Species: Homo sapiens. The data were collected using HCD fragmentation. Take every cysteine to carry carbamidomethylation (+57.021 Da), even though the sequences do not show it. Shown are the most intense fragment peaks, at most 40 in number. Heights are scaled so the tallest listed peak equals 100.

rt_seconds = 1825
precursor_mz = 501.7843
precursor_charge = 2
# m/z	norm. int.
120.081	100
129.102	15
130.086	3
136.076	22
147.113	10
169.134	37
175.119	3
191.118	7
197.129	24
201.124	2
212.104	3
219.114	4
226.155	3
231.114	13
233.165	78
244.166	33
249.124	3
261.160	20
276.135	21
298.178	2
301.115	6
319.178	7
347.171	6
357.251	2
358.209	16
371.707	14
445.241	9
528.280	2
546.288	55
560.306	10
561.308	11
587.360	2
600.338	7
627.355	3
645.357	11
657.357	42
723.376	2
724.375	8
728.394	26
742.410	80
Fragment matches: 120.08 imm. F, 129.10 y1-H2O, 130.09 y1-NH3, 147.11 y1, 169.13 internal PV-CO, 197.13 internal PV, 201.12 internal VT, 212.10 internal PN, 233.17 a2, 261.16 b2, 298.18 internal PVT, 358.21 b3, 371.71 y7++, 445.24 y4, 528.28 y5-H2O, 546.29 y5, 627.36 b6-H2O, 645.36 b6, 742.41 b7
Interpretation: FLPVTSPNK
Match confidence: confident, 99%
Formula: C47H75N11O13
Monoisotopic mass: 1001.5546 Da
Precursor error: -0.5 ppm
Bond coverage: 7 of 8
Species: Homo sapiens
Observed mass: 1001.554 Da
Order taken from the database: F1-L2